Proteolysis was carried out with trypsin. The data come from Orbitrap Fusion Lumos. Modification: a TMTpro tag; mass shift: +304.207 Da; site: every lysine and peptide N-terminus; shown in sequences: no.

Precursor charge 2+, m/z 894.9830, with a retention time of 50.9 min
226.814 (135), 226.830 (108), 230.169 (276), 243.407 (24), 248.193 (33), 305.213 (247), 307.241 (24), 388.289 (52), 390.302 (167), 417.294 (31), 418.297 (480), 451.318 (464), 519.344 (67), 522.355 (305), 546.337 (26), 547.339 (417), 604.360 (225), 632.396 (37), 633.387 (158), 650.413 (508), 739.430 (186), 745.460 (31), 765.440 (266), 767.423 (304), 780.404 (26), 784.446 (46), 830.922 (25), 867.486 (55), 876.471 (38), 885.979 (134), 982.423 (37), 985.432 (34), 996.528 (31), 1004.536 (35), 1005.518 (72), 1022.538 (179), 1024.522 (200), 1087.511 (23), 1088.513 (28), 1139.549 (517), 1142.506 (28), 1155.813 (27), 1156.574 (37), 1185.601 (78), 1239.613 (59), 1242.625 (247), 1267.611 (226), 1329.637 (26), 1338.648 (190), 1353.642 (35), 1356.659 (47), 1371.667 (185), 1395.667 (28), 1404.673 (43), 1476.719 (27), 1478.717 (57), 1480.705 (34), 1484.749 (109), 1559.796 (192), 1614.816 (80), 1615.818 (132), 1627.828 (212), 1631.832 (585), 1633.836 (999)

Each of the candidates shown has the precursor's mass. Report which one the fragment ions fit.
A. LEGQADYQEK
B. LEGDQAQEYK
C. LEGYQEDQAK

Candidate C. b and y ions matched in the spectrum: 8 for A, 8 for B and 16 for C.

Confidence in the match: confident
Ion assignments: 305.213 [whole tag], 390.302 [a1], 418.297 [b1], 451.318 [y1], 519.344 [a2], 522.355 [y2], 547.339 [b2], 604.360 [b3], 633.387 [y3-NH3], 650.413 [y3], 739.430 [a4], 765.440 [y4], 767.423 [b4], 876.471 [y5-H2O], 885.979 [p-H2O²⁺], 996.528 [a6], 1004.536 [y6-H2O], 1005.518 [y6-NH3], 1022.538 [y6], 1024.522 [b6], 1139.549 [b7], 1185.601 [y7], 1239.613 [a8], 1242.625 [y8], 1267.611 [b8], 1338.648 [b9], 1371.667 [y9]